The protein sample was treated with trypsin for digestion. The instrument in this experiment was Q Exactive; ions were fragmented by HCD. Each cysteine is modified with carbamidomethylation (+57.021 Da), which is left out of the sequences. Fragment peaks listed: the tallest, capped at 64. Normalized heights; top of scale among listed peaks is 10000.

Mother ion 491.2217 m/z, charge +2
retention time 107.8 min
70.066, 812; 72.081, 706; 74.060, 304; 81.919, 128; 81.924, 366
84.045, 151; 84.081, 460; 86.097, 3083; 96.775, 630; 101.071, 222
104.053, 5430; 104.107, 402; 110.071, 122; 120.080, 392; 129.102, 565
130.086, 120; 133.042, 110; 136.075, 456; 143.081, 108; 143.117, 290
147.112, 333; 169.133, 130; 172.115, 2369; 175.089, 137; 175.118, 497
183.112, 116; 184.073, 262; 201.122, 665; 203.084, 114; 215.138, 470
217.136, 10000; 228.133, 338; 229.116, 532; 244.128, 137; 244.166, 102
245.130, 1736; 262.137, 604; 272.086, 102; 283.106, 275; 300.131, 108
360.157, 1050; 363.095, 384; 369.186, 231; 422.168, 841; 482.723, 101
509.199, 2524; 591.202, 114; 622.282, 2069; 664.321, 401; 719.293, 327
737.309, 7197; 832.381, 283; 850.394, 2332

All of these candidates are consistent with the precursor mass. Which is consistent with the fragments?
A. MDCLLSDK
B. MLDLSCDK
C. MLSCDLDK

Choice B (MLDLSCDK). Totals of matched b and y ions: 3 for A, 9 for B and 5 for C.

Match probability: 0.99
Identified fragments: 84.081 imm. K-NH3; 86.097 imm. L/I; 104.053 imm. M; 129.102 y1-H2O; 130.086 y1-NH3; 133.042 imm. C(cam); 147.112 y1; 183.112 internal LS-H2O; 201.122 internal LS; 217.136 a2; 229.116 internal LD; 244.128 y2-H2O; 245.130 b2; 262.137 y2; 360.157 b3; 363.095 internal SCD; 422.168 y3; 509.199 y4; 622.282 y5; 719.293 y6-H2O; 737.309 y6; 832.381 y7-H2O; 850.394 y7